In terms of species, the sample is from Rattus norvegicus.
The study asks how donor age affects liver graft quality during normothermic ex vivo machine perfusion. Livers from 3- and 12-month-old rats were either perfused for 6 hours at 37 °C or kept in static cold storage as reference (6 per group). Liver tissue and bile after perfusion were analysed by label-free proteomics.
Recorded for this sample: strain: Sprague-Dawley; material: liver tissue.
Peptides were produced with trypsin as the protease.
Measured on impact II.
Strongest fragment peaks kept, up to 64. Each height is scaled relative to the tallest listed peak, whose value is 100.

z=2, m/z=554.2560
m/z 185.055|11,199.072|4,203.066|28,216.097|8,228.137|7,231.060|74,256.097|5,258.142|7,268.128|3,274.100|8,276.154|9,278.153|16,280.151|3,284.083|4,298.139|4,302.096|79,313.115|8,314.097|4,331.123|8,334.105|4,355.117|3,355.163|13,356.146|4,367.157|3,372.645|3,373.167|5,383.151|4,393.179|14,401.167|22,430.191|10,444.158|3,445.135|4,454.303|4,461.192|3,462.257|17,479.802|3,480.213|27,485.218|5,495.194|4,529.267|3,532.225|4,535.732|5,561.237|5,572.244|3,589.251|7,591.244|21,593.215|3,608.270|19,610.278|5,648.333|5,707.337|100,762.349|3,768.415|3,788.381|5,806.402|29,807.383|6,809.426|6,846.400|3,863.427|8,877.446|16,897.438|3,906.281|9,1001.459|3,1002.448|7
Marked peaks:
  203.066 a2
  216.097 internal-QS
  231.060 b2
  274.100 a3
  278.153 y2
  284.083 b3-H2O
  302.096 b3
  313.115 internal-QSD-H2O
  331.123 internal-QSD
  334.105 internal-SDM
  383.151 b4-H2O
  393.179 y3
  401.167 b4
  430.191 internal-VQSD
  480.213 y4
  591.244 y5-NH3
  608.270 y5
  610.278 b6-H2O
  707.337 y6
  806.402 y7
  877.446 y8
First choice: DDAVVQSDMK - 0.90
PTMs: none; Calculated mass: 1106.4914 Da; Precursor error: +5.5 ppm; Precursor neutral mass: 1106.497 Da; Specificity: one end was not made by the enzyme